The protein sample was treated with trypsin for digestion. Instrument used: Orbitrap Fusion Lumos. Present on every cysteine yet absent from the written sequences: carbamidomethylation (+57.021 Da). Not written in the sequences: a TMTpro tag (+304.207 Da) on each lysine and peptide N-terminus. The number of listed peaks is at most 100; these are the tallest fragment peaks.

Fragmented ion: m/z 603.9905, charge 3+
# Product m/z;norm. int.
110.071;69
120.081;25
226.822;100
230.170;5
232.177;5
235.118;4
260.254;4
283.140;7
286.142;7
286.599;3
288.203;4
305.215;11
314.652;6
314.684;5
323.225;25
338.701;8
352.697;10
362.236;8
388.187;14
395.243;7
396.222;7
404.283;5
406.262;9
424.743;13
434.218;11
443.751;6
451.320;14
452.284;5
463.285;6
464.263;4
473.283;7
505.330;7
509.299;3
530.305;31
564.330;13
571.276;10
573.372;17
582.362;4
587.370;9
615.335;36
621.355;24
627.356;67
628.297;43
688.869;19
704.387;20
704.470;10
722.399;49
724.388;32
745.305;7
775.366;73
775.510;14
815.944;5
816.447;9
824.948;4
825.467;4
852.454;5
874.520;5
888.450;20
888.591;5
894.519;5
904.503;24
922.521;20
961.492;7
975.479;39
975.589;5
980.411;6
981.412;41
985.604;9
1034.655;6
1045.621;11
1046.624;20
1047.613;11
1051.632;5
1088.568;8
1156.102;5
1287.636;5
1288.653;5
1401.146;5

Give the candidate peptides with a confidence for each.
TGTGTLSIFGHQMR
Estimated confidence: secure

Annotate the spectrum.
110.07  Imm-H
120.08  Imm-F
286.14  y4++
305.22  cleaved tag
314.65  y5++
388.19  y6++
406.26  b1
434.22  y3
463.29  b2
564.33  b3
571.28  y4
621.36  b4
628.30  y5
704.39  b5-H2O
722.40  b5
775.37  y6
888.45  y7
894.52  a7
904.50  b7-H2O
922.52  b7
975.48  y8
1088.57  y9

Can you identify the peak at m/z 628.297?
Peak at m/z 628.297, assigned y5: the last 5 residues (GHQMR), charge 1+.

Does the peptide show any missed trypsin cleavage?
There are none.

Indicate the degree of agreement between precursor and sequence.
The theoretical value, m/z 603.9915, yields a relative error of -1.7 ppm.

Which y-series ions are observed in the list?
y3, y4, y5, y6, y7, y8 and y9.